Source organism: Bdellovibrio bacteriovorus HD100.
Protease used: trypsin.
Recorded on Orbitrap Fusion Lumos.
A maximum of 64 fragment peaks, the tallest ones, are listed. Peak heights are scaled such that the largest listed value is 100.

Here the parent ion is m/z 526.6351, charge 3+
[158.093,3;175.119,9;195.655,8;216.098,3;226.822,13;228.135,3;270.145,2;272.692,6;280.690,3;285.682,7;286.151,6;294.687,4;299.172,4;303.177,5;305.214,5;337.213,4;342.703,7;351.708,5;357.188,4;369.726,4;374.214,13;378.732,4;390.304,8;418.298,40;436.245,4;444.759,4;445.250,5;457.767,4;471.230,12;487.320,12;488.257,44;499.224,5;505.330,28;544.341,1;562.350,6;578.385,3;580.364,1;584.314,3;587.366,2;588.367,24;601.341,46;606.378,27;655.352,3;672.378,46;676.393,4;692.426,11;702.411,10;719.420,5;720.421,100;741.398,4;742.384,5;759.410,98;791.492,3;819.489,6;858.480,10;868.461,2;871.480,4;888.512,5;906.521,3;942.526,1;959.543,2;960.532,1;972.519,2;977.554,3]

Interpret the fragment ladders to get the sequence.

For precursor m/z 526.6351 and charge 3+: neutral mass 1576.883 Da.

y series, C-terminal end first, starting from the mass of water plus a proton (19.018):
y1 175.119: +156.101 = R
y2 303.177: +128.058 = Q
y3 374.214: +71.037 = A
y4 488.257: +114.043 = N
y5 601.341: +113.084 = L/I
y6 672.378: +71.037 = A
y7 759.410: +87.032 = S
y8 858.480: +99.070 = V
y9 972.519: +114.039 = N
Going from the last y ion to the whole peptide (MH+): 605.37 = an open gap

b series, read from the N-terminus, starting from a proton (1.007):
b1 418.298: +417.291 = L/I with the terminal +304.21
b2 505.330: +87.032 = S
b3 606.378: +101.048 = T
b4 720.421: +114.043 = N
b5 819.489: +99.068 = V
b6 906.521: +87.032 = S
b7 977.554: +71.033 = A

The peptide in the match is [TMTpro]-ISTNVSAINAQR, at 1576.886 Da by calculation. These steps cannot tell L from I.

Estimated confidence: 0.99
Explained peaks:
* 158.093 = y1-NH3
* 175.119 = y1
* 216.098 = int. TN
* 228.135 = int. IN
* 286.151 = y2-NH3
* 299.172 = int. AIN
* 303.177 = y2
* 305.214 = cleaved tag
* 357.188 = y3-NH3
* 374.214 = y3
* 390.304 = a1
* 418.298 = b1
* 471.230 = y4-NH3
* 487.320 = b2-H2O
* 488.257 = y4
* 505.330 = b2
* 578.385 = a3
* 584.314 = y5-NH3
* 588.367 = b3-H2O
* 601.341 = y5
* 606.378 = b3
* 655.352 = y6-NH3
* 672.378 = y6
* 692.426 = a4
* 702.411 = b4-H2O
* 720.421 = b4
* 741.398 = y7-H2O
* 742.384 = y7-NH3
* 759.410 = y7
* 791.492 = a5
* 819.489 = b5
* 858.480 = y8
* 888.512 = b6-H2O
* 906.521 = b6
* 959.543 = b7-H2O
* 960.532 = b7-NH3
* 972.519 = y9
* 977.554 = b7